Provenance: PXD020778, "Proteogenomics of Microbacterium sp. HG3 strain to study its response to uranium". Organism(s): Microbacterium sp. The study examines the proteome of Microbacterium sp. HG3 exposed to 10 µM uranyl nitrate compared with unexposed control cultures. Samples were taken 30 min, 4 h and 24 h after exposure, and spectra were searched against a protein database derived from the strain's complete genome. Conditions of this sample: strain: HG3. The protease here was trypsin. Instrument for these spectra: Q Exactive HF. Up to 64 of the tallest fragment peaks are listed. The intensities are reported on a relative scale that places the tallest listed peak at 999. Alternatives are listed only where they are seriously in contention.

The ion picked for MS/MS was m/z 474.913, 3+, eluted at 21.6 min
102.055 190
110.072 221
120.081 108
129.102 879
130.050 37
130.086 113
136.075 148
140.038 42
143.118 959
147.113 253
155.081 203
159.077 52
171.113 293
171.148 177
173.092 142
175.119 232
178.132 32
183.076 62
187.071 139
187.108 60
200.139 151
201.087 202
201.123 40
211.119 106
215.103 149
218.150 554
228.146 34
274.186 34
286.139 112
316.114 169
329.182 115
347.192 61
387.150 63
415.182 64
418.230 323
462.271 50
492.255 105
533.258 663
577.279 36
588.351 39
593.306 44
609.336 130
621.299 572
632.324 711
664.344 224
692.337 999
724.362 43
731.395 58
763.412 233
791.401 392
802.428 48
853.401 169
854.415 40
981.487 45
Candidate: ARYTEAVVDAEAK, high, 99%
Modifications: none
Molecular formula: C61H99N17O22
Calculated monoisotopic mass: 1421.7151 Da
Bond coverage: 10 of 12
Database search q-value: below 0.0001
Residues the ladder does not order: A1-R2, Y3-T4
Assignments:
102.055 190 imm(E)
110.072 221 unassigned
120.081 108 unassigned
129.102 879 y1-18
130.050 37 unassigned
130.086 113 y1-17
136.075 148 imm(Y)
140.038 42 unassigned
143.118 959 unassigned
147.113 253 y1
155.081 203 unassigned
159.077 52 int(DA-28)
171.113 293 unassigned
171.148 177 unassigned
173.092 142 int(EA-28)
175.119 232 unassigned
178.132 32 unassigned
183.076 62 int(EA-18)
187.071 139 int(DA)
187.108 60 int(VD-28)
200.139 151 y2-18
201.087 202 int(EA)
201.123 40 y2-17
211.119 106 b2-17
215.103 149 int(VD)
218.150 554 y2
228.146 34 b2
274.186 34 unassigned
286.139 112 int(VDA)
316.114 169 int(DAE)
329.182 115 y3-18
347.192 61 y3
387.150 63 int(DAEA)
415.182 64 int(VDAE)
418.230 323 y4
462.271 50 unassigned
492.255 105 b4
533.258 663 y5
577.279 36 unassigned
588.351 39 unassigned
593.306 44 a5
609.336 130 unassigned
621.299 572 b5
632.324 711 y6
664.344 224 a6
692.337 999 b6
724.362 43 unassigned
731.395 58 y7
763.412 233 a7
791.401 392 b7
802.428 48 y8
853.401 169 unassigned
854.415 40 unassigned
981.487 45 unassigned
Probable second peptide in the scan: AVEAAKEDFSTVR (3+), giving b2 171.113, y1 175.119, y2 274.186, y4 462.271, y5 609.336, y6 724.362, y7 853.401